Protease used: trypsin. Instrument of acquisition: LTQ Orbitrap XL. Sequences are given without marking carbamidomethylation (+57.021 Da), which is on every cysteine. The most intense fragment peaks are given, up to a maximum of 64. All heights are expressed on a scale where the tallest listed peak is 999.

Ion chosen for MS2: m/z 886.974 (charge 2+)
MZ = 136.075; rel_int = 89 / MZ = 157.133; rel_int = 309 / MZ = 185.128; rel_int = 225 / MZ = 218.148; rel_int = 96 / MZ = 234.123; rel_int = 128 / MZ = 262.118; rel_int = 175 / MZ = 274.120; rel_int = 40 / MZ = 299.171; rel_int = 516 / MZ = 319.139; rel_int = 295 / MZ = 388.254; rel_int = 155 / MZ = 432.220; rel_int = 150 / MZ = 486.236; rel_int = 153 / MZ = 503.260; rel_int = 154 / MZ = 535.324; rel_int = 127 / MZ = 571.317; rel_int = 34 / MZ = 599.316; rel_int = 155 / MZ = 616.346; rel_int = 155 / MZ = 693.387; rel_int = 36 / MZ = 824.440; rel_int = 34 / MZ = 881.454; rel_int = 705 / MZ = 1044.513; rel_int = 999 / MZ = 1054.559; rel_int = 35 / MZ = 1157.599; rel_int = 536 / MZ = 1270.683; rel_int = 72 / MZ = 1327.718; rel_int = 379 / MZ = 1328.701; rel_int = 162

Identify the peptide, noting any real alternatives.
1. AINFGLIYGMSAFGLAK, 0.99

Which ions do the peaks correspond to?
imm. Y at 136.075, a(2)+ at 157.133, b(2)+ at 185.128, y(2)+ at 218.148, NF-CO internal at 234.123, NF internal at 262.118, b(3)+ at 299.171, NFG internal at 319.139, y(4)+ at 388.254, y(9)-H2O++ at 432.220, b(5)-NH3+ at 486.236, b(5)+ at 503.260, y(5)+ at 535.324, b(6)-NH3+ at 599.316, b(6)+ at 616.346, y(7)+ at 693.387, y(8)+ at 824.440, y(9)+ at 881.454, y(10)+ at 1044.513, y(11)+ at 1157.599, y(12)+ at 1270.683, y(13)+ at 1327.718

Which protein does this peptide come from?
DNA polymerase I (polA, Q88RK6), residues 746 to 762.

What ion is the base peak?
The peak at m/z 1044.513 is assigned to y(10)+, which represents the last 10 residues (YGMSAFGLAK), charge 1+.

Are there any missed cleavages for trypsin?
The peptide contains none.

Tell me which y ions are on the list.
y2, y4, y5, y7, y8, y9, y10, y11, y12 and y13.